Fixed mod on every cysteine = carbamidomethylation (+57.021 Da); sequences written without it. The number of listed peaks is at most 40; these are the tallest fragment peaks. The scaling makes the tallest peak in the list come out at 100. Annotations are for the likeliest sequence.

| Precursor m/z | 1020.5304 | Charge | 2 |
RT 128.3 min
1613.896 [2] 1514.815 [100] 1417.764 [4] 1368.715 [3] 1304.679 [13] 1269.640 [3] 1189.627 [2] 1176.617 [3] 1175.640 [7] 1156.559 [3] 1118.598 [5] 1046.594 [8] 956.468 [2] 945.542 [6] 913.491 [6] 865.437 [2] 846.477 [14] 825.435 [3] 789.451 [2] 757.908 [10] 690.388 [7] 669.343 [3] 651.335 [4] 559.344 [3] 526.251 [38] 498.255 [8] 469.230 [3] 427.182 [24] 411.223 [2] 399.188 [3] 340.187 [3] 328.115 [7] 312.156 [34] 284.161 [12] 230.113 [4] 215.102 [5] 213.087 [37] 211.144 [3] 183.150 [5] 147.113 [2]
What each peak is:
m/z 147.113: y1+
m/z 559.344: y5+
m/z 690.388: y6+
m/z 789.451: y7+
m/z 846.477: y8+
m/z 945.542: y9+
m/z 1046.594: y10+
m/z 1175.640: y11+
m/z 1304.679: y12+
m/z 1417.764: y13+
m/z 1514.815: y14+
m/z 757.908: y14++
m/z 1613.896: y15+
m/z 913.491: y17++
m/z 215.102: b2+
m/z 312.156: b3+
m/z 427.182: b4+
m/z 526.251: b5+
m/z 865.437: b8+
m/z 284.161: a3+
m/z 399.188: a4+
m/z 498.255: a5+
m/z 183.150: int. PI-CO
m/z 211.144: int. PI
m/z 213.087: int. DP
m/z 328.115: int. DPD
m/z 340.187: int. PIE
m/z 469.230: int. PIEE
m/z 651.335: int. PDVPIE
m/z 669.343: int. PIEETV
Leading candidate: VDPDVPIEETVGVMAELVK (confident)
Mods: none
Monoisotopic mass: 2039.0497 Da
Precursor error: -1.7 ppm
Explained intensity: 93%
Neutral mass: 2039.046 Da
Residues the ladder does not order: V1-D2, A15-V18

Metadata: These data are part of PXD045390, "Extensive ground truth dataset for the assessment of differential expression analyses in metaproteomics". The protein sample was treated with trypsin for digestion. Setup: Orbitrap Exploris 480, HCD.